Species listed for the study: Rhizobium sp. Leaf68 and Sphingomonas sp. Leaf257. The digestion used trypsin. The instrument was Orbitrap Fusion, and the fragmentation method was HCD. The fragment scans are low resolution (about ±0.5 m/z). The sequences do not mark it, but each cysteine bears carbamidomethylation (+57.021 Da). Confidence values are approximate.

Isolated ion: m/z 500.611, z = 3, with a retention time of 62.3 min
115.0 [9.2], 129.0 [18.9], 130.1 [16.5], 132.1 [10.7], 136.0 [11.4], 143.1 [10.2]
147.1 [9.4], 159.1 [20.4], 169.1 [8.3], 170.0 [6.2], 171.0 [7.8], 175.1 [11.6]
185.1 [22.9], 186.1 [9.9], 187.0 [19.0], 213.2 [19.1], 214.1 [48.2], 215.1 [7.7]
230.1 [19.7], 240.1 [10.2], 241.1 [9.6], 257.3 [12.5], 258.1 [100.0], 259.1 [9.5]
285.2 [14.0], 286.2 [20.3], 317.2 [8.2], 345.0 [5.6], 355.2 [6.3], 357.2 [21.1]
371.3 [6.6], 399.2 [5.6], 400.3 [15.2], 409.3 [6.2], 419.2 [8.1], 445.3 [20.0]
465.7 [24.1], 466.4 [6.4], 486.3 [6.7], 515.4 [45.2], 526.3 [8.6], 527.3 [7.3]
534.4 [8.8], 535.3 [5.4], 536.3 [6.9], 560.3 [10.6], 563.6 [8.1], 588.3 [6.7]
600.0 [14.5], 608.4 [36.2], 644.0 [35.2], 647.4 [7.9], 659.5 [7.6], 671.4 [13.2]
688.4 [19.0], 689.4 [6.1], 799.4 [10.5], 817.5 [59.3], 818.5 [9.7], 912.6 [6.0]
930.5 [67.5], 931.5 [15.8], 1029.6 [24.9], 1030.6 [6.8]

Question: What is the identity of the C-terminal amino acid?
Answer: Lysine (K)

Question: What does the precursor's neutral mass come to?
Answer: By the relation M = (m/z − 1.00728) × 3, M is 1498.811 Da.

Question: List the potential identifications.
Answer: GGVAWVIEQDKGLK - very strong

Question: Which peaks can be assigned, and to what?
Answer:
ion	m/z
b2	115.0
y1-18	129.0
y1	147.1
imm(W)	159.1
b3	214.1
b4	285.2
y3	317.2
y7^2+	409.3
y4	445.3
y8^2+	465.7
y9^2+	515.4
y5	560.3
y10^2+	608.4
y11^2+	644.0
y6-17	671.4
y6	688.4
y6 isotope	689.4
y7-18	799.4
y7	817.5
y7 isotope	818.5
y8	930.5
y8 isotope	931.5
y9	1029.6
y9 isotope	1030.6

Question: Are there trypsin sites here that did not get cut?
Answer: 1 missed, following K11.